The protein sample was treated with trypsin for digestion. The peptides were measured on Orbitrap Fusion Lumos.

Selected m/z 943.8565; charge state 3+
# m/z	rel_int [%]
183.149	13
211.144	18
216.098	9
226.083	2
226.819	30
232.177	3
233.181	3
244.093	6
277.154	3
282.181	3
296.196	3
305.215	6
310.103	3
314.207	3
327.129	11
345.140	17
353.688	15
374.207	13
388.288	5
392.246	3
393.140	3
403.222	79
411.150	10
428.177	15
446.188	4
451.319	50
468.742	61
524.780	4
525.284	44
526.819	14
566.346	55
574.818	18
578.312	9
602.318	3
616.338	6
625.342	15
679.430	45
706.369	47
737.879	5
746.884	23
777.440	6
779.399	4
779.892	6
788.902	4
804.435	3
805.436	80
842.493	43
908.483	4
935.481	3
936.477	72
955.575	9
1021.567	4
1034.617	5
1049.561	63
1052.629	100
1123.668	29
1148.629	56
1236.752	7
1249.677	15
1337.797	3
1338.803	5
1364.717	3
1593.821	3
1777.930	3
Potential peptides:
* (tmtpro)-SGEQVMLVTNETLAPLYLDK(tmtpro)	firm, 99%
PTMs: a TMTpro tag on the N-terminus and a TMTpro tag on K20 | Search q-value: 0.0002 | Order not shown by the fragments: G2-E3, N10-E11
Assignments:
1052.629	y(6)
805.436	b(5)
936.477	b(6)
1049.561	b(7)
1148.629	b(8)
566.346	y(2)
451.319	y(1)
706.369	b(4)
679.430	y(3)
842.493	y(4)
1123.668	y(7)
211.144	internal PL
345.140	internal TNE
1249.677	b(9)
526.819	y(6)++
374.207	internal PLY
183.149	internal PL-CO
327.129	internal TNE-H2O
578.312	b(3)
955.575	y(5)
216.098	internal TN
1236.752	y(8)
305.215	intact tag
777.440	a(5)
244.093	internal NE
1034.617	y(6)-H2O
446.188	internal TNET
908.483	a(6)
1021.567	a(7)
1593.821	b(12)
314.207	internal LVT
277.154	internal LY
1337.797	y(9)
392.246	b(1)
602.318	internal PLYLD
1777.930	b(14)
296.196	internal LVT-H2O
282.181	internal LAP
226.083	internal NE-H2O